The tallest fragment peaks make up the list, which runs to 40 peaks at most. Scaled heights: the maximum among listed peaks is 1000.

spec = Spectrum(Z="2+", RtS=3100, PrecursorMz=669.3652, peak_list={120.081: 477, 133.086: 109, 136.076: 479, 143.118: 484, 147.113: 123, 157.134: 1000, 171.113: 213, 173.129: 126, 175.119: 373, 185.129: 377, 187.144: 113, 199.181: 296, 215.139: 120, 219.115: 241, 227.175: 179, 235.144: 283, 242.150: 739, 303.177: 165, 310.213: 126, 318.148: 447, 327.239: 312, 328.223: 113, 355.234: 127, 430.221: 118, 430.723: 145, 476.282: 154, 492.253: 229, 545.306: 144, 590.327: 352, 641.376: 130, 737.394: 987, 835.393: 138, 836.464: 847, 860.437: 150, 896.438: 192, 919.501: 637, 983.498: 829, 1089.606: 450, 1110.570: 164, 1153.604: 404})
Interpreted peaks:
175.12,y1
476.28,y4
590.33,y5
737.39,y6
836.46,y7
983.50,y8
492.25,y8++
1153.60,y10
185.13,b2
242.15,b3
355.23,b4
919.50,y8-CH4SO
1089.61,y10-CH4SO
157.13,a2
327.24,a4
143.12,internal IG-CO
171.11,internal IG
187.14,internal LT-CO
215.14,internal LT
318.15,internal GIM[Oxidation]
120.08,Imm-F
Peptide call: AIGIM[Oxidation]VFNSLTR
How sure: 99%
Lower-ranked matches: none found
Mods: oxidation on M5 | Chemical formula: C59H100N16O17S | Calculated mass: 1336.7173 Da | Precursor error: -1.1 ppm | Matched intensity: 74% | Bond coverage: 8 of 11 | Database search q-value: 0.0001 | Observed mass: 1336.716 Da | Residues the ladder does not order: A1-I2, S9-T11

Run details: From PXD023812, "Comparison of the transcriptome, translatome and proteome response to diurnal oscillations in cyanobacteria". The biological source of the sample is Synechocystis sp. PCC 6803 substr. GT-I. The sample: strain: PCC 6803 substrain GT-I; material: cells; medium: BG-11; setting: turbidostat photobioreactor, artificial day-night light regime, 7% CO2. Proteolysis was carried out with trypsin. Note that the data were acquired on Q Exactive HF with HCD fragmentation.